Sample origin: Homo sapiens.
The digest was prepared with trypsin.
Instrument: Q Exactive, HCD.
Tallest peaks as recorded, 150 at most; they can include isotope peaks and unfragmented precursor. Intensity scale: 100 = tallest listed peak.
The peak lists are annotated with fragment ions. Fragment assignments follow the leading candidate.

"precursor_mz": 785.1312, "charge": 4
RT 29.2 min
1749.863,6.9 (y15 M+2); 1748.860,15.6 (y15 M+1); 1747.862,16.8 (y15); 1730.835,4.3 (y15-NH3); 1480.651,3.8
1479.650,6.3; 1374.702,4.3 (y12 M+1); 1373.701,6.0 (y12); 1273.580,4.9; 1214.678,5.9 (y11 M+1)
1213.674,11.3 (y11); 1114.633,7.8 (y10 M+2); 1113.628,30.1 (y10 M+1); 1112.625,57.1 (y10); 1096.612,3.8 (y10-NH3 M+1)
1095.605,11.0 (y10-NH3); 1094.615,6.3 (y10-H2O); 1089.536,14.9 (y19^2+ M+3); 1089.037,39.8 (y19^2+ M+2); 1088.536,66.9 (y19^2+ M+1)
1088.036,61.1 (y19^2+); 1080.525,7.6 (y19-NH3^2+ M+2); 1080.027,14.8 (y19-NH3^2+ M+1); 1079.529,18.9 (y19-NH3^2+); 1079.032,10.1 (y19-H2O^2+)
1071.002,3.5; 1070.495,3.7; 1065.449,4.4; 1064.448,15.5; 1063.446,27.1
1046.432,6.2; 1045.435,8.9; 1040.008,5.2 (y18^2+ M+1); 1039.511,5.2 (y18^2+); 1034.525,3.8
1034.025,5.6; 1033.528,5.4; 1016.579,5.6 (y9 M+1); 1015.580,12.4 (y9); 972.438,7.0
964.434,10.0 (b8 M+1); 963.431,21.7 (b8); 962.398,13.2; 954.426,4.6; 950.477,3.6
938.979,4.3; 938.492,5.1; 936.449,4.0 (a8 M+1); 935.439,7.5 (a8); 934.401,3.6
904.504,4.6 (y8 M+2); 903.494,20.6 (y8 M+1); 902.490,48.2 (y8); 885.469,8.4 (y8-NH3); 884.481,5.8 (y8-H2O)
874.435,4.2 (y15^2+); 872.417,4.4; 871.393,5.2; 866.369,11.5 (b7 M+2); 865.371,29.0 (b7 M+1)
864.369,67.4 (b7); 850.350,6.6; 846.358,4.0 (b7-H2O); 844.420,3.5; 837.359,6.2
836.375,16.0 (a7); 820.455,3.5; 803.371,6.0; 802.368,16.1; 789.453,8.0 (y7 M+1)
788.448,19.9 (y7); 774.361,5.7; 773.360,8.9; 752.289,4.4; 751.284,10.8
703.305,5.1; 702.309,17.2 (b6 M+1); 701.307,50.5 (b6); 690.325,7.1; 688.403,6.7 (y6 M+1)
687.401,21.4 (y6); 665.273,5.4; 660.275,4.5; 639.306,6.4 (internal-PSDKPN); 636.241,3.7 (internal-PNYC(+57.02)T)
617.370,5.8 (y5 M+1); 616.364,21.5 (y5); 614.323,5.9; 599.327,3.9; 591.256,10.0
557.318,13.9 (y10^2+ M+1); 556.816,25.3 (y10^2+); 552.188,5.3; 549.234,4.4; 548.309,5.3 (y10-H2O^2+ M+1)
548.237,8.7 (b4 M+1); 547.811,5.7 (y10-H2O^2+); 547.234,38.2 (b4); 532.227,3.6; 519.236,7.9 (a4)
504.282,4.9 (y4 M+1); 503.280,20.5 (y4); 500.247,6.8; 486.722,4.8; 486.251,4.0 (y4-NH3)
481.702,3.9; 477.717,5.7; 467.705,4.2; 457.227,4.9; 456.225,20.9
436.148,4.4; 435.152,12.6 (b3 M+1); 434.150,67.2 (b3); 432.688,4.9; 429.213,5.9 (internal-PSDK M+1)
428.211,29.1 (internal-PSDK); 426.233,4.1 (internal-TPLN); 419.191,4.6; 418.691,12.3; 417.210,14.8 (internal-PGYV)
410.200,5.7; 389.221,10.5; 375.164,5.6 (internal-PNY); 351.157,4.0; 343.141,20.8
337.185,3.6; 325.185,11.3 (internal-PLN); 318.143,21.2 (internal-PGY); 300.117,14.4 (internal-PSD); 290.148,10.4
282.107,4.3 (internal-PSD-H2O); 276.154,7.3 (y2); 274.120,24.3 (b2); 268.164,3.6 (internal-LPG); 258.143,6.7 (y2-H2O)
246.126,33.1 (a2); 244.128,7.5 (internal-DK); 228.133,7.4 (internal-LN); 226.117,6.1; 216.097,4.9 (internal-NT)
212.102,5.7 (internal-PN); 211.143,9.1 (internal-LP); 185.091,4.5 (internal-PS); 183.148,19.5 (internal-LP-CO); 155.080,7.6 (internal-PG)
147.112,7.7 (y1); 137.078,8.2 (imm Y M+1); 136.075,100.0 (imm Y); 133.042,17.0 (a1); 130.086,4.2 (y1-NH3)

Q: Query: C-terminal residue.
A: Residue: lysine (K).

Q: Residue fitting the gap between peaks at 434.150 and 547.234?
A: The interval measures 113.084 and matches leucine or isoleucine (L/I), residue mass 113.084.

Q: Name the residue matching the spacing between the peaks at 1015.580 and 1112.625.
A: With a residue mass of 97.053, proline (P) matches the gap of 97.045.

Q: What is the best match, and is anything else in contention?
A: C(+57.02)LC(+57.02)LPGYVPSDKPNYC(+57.02)TPLNTALNLEK
Conf.: 99%
Not ruled out: nothing close

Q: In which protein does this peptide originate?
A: Latent-transforming growth factor beta-binding protein 1 (LTBP1, Q14766), residues 1690 to 1716.

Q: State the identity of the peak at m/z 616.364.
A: The peak at m/z 616.364 belongs to y5, i.e. the last 5 residues (LNLEK), charge 1+.